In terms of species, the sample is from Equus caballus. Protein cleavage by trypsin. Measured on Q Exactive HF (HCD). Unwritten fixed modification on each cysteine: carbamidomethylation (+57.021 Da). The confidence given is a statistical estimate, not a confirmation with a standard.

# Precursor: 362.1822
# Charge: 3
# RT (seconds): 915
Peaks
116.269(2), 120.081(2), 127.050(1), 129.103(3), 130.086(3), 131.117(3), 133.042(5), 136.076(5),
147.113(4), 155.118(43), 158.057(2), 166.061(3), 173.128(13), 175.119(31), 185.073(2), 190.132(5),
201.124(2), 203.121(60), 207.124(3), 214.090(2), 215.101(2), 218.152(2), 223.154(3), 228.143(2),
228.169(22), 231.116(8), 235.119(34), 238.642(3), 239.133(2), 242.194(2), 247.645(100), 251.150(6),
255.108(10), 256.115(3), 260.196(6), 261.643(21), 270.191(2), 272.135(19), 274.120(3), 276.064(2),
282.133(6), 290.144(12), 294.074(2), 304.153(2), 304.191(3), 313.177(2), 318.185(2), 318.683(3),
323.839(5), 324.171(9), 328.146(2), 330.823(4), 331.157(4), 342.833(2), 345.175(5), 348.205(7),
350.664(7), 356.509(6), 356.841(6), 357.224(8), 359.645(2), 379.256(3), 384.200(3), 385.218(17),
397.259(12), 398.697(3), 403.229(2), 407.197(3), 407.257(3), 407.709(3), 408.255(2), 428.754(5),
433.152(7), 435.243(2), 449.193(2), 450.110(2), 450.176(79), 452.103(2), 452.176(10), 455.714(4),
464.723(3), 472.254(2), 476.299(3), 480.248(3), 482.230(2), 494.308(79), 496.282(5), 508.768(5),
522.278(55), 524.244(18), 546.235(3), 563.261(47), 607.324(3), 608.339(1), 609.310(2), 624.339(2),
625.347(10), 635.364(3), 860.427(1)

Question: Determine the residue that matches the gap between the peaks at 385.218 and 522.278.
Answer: Observed difference: 137.060. Matching residue: histidine (H). Residue mass: 137.059.

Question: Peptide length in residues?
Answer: Its length is 8 residues.

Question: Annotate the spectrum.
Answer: {"y1": 175.119, "y2": 290.144, "y3": 450.176, "y4": 563.261, "y4++": 282.133, "y5++": 350.664, "y7+++": 323.839, "b2": 272.135, "b3": 385.218, "b4": 522.278, "b4++": 261.643, "b5": 635.364, "b5++": 318.185, "b7++": 455.714, "y3-NH3": 433.152, "y4-NH3": 546.235, "b2-NH3": 255.108, "a3": 357.224, "precursor-NH3+++": 356.509, "immonium C(cam)": 133.042, "precursor-NH3+++ isotope": 356.841}

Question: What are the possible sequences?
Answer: DRLHLCN[Deamidated]R
Confidence: almost certain, 99%